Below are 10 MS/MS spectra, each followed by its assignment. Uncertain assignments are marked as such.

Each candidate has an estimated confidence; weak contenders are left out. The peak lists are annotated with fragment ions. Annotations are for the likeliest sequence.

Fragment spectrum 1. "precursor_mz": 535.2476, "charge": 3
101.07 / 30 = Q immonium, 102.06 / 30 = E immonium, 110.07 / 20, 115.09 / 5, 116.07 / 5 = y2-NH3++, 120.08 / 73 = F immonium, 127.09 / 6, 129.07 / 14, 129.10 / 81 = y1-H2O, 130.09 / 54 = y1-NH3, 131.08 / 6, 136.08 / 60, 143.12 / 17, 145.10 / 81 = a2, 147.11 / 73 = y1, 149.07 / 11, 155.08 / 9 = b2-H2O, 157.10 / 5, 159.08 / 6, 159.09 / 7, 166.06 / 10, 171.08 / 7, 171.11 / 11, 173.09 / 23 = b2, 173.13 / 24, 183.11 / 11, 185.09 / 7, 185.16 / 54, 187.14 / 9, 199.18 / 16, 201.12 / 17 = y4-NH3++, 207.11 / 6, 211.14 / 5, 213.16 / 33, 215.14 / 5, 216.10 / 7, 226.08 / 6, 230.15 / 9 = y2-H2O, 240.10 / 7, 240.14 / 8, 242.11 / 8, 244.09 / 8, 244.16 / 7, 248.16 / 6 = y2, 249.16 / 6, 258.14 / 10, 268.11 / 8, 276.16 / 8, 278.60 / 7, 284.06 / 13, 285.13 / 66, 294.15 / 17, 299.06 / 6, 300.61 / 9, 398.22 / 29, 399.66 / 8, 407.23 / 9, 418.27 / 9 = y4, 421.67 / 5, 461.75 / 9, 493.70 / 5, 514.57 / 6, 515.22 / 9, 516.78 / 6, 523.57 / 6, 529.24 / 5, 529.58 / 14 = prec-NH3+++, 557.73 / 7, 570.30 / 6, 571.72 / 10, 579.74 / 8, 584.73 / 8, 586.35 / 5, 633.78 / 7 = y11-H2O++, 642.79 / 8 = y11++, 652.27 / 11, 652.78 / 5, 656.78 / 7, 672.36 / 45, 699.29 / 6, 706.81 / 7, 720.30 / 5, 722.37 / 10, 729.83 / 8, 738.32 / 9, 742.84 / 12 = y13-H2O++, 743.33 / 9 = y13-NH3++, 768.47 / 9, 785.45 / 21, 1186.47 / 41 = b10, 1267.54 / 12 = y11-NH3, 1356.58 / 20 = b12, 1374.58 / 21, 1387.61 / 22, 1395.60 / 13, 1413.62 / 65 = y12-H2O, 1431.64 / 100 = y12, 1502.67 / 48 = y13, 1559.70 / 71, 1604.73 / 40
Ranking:
1. TAFQNIEQSELGTK and a calcium ion in place of two protons (+37.947 Da), position not fixed by the fragments, 0.40

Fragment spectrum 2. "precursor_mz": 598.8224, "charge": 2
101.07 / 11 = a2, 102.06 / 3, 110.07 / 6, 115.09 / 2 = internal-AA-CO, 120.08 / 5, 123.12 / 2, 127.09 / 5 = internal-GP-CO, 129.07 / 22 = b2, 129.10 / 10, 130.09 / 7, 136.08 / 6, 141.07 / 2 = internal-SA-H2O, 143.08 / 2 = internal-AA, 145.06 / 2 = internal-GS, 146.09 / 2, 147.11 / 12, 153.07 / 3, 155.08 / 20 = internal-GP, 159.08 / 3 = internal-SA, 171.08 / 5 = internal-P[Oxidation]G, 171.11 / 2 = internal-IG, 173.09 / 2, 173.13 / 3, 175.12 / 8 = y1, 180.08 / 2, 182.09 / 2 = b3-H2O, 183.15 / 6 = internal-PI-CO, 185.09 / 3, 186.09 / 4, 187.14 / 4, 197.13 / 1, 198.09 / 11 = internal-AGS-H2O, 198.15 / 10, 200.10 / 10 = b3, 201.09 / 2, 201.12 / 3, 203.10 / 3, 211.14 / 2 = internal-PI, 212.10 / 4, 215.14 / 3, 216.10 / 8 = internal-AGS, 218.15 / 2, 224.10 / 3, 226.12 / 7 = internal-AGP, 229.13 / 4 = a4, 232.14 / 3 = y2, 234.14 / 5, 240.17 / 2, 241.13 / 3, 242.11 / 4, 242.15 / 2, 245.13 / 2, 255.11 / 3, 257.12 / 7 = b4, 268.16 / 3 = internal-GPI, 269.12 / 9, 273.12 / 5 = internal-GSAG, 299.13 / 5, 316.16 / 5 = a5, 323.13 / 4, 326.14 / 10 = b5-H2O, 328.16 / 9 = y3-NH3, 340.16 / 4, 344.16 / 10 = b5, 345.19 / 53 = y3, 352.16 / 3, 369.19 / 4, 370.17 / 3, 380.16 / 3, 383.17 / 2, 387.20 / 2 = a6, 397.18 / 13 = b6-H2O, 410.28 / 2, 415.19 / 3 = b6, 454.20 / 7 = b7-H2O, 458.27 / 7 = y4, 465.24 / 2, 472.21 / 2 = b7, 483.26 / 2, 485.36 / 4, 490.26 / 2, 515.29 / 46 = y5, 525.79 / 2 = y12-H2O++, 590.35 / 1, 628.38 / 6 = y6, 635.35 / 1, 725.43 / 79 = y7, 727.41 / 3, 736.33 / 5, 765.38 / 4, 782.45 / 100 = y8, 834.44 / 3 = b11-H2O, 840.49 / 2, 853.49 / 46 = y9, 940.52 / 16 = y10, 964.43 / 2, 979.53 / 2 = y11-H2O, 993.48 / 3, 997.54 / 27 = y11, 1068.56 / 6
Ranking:
1. GAAGSAGPIGLP[Oxidation]GR, 0.90
Calculated monoisotopic mass: 1195.6309 Da | Protein's organism: Danio rerio | Residues whose order the peaks leave open: G1-A2

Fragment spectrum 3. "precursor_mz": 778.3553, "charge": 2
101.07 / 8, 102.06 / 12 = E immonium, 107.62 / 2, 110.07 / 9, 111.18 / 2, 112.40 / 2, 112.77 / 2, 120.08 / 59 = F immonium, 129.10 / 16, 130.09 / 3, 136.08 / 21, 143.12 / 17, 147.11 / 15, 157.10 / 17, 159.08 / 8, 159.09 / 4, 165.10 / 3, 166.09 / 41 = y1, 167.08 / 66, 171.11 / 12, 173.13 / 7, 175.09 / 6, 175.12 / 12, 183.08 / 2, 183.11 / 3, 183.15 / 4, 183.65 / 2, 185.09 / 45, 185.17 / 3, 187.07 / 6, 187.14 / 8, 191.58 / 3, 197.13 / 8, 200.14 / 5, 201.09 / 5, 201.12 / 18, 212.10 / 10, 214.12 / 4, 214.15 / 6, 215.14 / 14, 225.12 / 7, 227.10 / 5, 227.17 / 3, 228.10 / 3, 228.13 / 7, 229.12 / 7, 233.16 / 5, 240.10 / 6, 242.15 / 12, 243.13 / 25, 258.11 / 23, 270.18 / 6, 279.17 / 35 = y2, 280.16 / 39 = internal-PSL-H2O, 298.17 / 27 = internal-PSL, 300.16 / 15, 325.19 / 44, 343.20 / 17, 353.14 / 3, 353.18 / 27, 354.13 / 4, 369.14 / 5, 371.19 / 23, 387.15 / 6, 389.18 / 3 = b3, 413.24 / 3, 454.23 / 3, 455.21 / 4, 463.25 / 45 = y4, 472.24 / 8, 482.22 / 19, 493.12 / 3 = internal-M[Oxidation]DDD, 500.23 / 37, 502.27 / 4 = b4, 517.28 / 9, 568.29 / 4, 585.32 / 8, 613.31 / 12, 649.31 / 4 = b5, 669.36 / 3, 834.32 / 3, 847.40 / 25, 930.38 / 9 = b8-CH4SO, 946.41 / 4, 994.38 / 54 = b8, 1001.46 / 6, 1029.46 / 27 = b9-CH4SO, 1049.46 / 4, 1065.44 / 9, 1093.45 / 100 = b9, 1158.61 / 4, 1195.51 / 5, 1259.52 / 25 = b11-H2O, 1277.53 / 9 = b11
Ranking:
1. KMEIM[Oxidation]DDDVPSLF, 0.99
Calculated monoisotopic mass: 1554.6946 Da | Protein's organism: Danio rerio | Residues whose order the peaks leave open: K1-E3, P10-S11

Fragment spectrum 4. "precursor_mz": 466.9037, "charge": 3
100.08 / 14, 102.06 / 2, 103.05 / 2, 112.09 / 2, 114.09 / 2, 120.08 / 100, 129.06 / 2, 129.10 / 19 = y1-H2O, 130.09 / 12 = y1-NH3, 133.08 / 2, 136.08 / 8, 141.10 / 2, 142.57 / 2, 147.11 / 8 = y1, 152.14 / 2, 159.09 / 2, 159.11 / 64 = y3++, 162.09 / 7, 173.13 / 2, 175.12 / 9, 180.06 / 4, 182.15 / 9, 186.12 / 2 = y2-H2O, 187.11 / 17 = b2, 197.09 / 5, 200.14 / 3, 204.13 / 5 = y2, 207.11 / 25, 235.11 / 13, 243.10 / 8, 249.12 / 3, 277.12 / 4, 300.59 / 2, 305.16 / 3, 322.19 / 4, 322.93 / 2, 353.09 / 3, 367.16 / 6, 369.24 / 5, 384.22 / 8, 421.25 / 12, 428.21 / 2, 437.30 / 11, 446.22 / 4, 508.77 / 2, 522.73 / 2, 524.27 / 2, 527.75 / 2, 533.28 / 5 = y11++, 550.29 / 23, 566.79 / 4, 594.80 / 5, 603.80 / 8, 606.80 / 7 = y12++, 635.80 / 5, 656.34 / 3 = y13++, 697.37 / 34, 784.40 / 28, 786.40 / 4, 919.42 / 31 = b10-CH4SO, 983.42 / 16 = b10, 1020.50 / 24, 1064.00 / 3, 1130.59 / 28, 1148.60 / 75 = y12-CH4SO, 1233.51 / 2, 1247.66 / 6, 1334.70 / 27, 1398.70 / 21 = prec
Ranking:
1. SVM[Oxidation]ALAGIGEVLGK plus a calcium ion in place of two protons (+37.947 Da), site not determined, 0.90
Protein's organism: Danio rerio

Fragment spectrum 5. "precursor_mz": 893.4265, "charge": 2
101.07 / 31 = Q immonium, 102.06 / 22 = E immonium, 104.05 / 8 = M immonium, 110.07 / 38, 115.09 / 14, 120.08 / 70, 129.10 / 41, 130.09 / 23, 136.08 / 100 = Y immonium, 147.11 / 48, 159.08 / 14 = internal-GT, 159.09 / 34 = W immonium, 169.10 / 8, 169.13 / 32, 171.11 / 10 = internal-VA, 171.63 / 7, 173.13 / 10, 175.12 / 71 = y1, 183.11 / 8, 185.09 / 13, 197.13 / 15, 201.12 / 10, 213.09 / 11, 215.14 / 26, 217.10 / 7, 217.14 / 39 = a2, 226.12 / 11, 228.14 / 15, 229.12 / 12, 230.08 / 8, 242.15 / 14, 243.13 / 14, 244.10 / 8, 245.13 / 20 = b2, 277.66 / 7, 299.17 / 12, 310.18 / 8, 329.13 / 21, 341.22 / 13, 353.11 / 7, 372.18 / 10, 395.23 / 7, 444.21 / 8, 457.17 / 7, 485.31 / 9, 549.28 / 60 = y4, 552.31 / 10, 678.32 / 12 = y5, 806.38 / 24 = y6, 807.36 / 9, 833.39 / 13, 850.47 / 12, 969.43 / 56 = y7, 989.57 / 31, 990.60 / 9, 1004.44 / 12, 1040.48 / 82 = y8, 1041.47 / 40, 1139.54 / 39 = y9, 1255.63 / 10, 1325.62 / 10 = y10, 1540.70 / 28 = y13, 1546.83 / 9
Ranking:
1. IMGGTWVAYQEPNYR isolated at M+1, 0.99
Calculated monoisotopic mass: 1783.8352 Da | Protein's organism: Danio rerio | Residues whose order the peaks leave open: I1-M2, G3-T5, P12-Y14

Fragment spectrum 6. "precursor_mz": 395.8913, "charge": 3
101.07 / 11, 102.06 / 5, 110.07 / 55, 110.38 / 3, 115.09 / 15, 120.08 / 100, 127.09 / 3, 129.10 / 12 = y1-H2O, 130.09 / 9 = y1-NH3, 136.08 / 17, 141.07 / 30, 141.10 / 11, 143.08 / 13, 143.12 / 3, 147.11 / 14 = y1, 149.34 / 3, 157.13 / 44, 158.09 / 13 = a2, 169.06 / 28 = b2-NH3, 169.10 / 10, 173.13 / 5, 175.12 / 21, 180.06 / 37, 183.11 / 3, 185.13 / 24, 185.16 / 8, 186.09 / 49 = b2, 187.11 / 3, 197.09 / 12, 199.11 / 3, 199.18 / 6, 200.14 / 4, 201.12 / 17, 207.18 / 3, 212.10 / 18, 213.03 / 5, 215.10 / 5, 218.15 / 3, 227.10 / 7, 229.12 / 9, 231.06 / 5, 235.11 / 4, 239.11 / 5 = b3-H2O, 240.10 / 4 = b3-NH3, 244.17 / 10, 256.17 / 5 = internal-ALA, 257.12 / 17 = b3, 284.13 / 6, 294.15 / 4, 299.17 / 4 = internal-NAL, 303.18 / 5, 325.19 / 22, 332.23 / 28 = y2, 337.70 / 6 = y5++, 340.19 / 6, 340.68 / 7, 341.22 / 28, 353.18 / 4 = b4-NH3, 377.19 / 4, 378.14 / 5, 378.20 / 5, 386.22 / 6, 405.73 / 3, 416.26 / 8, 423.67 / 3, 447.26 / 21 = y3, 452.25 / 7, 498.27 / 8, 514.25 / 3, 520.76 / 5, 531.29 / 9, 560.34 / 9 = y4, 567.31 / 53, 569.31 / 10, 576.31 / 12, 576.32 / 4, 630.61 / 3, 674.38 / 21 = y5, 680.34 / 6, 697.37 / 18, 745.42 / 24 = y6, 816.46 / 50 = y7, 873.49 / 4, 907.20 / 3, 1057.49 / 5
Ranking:
1. ANALAANLDK[Carbamidomethyl]K, 0.75

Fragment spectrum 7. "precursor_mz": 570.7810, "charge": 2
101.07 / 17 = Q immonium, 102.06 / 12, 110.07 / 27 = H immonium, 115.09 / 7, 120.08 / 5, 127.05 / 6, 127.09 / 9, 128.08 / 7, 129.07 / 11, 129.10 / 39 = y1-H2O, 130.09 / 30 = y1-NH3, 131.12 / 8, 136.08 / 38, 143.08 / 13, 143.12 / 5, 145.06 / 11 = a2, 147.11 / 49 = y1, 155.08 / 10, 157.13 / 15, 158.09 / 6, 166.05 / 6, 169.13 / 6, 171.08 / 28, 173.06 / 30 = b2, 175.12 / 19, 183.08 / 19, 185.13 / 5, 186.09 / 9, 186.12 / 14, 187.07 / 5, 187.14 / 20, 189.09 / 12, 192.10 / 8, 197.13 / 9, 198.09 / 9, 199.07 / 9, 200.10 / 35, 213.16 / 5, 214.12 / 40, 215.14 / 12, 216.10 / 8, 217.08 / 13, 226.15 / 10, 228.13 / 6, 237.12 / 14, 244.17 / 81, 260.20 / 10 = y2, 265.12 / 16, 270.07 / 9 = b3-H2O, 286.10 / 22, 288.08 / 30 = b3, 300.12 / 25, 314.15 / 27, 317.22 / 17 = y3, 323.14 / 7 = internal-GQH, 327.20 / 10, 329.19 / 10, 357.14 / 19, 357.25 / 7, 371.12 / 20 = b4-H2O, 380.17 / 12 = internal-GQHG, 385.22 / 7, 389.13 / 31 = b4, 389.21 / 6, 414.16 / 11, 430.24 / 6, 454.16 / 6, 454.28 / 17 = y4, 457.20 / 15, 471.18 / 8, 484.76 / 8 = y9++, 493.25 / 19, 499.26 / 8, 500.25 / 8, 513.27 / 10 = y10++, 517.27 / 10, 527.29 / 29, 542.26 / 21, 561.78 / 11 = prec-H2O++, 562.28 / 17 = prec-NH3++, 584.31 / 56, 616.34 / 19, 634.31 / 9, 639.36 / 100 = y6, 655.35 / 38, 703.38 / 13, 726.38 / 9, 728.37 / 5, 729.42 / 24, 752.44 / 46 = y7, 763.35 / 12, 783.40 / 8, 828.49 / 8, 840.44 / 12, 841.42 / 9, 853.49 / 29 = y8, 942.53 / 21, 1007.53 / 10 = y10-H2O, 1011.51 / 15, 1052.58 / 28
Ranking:
1. DGDTLGQHGIK, 0.90
Calculated monoisotopic mass: 1139.5571 Da | Protein's organism: Danio rerio | Residues whose order the peaks leave open: G6-Q7

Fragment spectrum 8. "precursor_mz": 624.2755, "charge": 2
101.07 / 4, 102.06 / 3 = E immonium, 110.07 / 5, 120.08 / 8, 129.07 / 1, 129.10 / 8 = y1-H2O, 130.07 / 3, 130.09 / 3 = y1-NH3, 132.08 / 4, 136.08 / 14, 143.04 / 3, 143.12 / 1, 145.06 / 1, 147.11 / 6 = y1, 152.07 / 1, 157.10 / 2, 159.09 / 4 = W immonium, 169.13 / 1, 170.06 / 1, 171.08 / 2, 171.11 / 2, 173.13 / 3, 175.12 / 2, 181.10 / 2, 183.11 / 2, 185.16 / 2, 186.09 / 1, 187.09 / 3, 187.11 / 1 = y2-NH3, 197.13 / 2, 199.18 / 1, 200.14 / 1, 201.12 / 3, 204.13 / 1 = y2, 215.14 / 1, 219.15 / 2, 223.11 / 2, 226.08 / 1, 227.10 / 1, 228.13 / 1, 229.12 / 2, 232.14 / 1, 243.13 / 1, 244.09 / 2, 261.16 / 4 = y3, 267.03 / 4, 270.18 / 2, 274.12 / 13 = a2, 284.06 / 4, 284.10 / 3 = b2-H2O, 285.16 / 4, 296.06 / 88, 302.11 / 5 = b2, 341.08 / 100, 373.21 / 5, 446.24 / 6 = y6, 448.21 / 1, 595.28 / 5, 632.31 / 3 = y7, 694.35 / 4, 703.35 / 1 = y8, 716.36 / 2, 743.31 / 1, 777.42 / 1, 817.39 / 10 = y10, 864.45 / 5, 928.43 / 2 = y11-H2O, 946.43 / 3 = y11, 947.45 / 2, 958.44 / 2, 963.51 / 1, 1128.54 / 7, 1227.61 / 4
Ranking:
1. DWEGGAWGGAGGK, 0.99
Calculated monoisotopic mass: 1246.5367 Da | Protein's organism: Danio rerio | Residues whose order the peaks leave open: D1-W2, G8-A10

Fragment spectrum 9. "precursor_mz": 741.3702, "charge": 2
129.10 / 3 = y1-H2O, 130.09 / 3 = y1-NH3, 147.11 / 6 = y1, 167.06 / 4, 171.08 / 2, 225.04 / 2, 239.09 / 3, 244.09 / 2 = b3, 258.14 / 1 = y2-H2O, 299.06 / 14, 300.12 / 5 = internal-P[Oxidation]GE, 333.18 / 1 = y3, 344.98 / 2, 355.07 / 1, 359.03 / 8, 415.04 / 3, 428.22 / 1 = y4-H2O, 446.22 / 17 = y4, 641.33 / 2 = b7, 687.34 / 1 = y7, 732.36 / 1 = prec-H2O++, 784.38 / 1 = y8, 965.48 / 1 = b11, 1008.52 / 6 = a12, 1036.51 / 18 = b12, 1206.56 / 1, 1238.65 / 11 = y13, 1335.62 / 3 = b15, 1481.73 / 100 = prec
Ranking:
1. AGDAGLRGPP[Oxidation]GAP[Oxidation]GEK, 0.70

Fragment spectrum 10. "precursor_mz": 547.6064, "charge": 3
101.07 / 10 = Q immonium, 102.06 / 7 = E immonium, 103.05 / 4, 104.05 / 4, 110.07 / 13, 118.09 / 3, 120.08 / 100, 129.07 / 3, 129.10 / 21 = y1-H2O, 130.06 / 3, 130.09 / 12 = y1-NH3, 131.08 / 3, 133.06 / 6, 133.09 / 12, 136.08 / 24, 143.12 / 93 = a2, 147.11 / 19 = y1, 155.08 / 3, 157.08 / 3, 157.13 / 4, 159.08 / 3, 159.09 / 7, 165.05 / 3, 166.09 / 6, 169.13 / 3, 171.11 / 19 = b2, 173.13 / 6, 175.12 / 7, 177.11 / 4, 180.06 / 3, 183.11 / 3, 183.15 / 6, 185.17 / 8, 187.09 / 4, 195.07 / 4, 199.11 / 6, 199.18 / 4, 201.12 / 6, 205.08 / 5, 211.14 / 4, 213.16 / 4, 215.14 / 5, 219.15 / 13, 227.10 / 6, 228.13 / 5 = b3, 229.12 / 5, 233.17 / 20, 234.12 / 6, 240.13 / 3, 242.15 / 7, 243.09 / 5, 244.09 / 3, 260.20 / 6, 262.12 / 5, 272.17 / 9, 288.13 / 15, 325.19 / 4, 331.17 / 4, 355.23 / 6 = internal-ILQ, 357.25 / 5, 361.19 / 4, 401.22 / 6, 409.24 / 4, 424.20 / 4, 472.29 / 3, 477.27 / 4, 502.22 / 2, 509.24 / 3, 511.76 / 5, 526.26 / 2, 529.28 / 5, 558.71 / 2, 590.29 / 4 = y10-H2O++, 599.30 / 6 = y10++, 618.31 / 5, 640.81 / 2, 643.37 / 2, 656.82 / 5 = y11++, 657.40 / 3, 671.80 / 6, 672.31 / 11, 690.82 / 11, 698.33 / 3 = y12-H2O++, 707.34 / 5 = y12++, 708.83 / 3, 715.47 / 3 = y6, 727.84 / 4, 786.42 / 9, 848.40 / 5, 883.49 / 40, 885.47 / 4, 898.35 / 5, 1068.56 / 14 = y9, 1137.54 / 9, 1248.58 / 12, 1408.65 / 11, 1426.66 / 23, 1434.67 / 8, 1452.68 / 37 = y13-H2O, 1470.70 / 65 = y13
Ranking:
1. GLGTDEDSILQLLTK with a calcium ion in place of two protons (+37.947 Da) (unlocalised), 0.90
Protein's organism: Danio rerio

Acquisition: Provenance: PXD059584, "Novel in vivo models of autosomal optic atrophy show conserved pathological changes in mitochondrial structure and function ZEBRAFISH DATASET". The analysed material came from Danio rerio. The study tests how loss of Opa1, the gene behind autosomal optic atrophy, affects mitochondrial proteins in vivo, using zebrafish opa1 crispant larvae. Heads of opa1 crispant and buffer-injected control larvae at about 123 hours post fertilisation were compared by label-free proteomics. The digestion used trypsin. Spectra were acquired on Q Exactive. These are deconvoluted peaks, so an ion of higher charge, the precursor included, can appear at its 1+ m/z.